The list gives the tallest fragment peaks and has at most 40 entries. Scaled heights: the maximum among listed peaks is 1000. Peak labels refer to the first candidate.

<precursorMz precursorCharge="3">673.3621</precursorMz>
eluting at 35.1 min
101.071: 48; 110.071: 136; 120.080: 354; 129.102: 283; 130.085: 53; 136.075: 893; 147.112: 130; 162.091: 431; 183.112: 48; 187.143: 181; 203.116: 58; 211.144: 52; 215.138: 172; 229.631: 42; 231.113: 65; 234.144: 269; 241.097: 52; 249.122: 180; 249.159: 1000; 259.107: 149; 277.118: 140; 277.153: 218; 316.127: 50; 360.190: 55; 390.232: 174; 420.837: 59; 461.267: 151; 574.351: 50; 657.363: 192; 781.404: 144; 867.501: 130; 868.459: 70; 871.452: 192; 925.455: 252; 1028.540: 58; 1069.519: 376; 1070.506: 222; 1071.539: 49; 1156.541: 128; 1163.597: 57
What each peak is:
y1 +K 147.112
y2 +S 234.144
y4 +GV 390.232
y5 +A 461.267
y6 +L 574.351
y11 1163.597
y16(2+) 871.452
b2 +YI 277.153
y1-H2O 129.102
y1-NH3 130.085
b3-H2O 360.190
a2 249.159
int(IT-CO) 187.143
int(IT) 215.138
Imm-H 110.071
Imm-Y 136.075
Rank 1: YITILNHAELM(ox)ELAGVSK [fairly confident]
Backbone bonds with an ion: 7 of 17 | Species: Vibrio cholerae | Observed mass: 2017.064 Da | Order not shown by the fragments: Y1-I2, T3-H7, A8-E12, G15-V16

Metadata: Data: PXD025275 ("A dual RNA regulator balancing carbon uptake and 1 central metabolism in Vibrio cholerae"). The sample is from Vibrio cholerae O1 biovar El Tor str. N16961. Recorded for this sample: material: cell lysate immunoprecipitate; genotype: wild type with SPA-tagged vcdP over-expression plasmid; treatment: anti-FLAG pull-down; medium: LB; time: mid-log phase. Protein digestion was performed with trypsin. The fragmentation method was HCD, and the measurements were made on Q Exactive Plus.